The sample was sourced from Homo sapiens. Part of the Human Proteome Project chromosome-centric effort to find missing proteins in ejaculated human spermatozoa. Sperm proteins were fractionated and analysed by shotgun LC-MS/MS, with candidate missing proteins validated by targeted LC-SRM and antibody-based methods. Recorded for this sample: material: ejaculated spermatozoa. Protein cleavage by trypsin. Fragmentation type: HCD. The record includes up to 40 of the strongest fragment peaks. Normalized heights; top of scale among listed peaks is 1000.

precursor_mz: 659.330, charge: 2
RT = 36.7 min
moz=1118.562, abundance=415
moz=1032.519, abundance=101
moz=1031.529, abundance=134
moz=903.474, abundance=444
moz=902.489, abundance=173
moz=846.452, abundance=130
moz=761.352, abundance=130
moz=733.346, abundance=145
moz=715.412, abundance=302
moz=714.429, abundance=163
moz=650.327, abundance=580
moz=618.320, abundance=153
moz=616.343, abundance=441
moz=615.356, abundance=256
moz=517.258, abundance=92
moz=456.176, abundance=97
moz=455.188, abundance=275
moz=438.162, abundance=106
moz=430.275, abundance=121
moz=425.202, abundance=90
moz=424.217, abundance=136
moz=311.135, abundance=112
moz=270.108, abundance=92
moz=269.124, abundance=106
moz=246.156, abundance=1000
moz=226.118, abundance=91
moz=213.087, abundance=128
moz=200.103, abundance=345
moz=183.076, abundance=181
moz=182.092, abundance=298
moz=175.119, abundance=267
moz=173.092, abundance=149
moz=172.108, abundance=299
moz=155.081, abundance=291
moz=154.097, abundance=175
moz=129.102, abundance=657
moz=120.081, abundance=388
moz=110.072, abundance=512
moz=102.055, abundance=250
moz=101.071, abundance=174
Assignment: QASQGMVGQ[+0.9840]LAAR, 98%
Bond coverage: 9 of 12
Taxon: Homo sapiens
Precursor neutral mass: 1316.645 Da
Stretches of unproven order: Q1-A2, G8-Q9, L10-A11
Matched peaks: 246.156 = y2; 650.327 = parent-H2O²⁺; 903.474 = y9; 616.343 = y6; 1118.562 = y11; 200.103 = b2; 715.412 = y7; 172.108 = a2; 182.092 = b2-H2O; 455.188 = b5-NH3; 175.119 = y1; 183.076 = b2-NH3; 101.071 = a1; 1031.529 = y10; 846.452 = y8; 430.275 = y4; 269.124 = b3-H2O; 270.108 = b3-NH3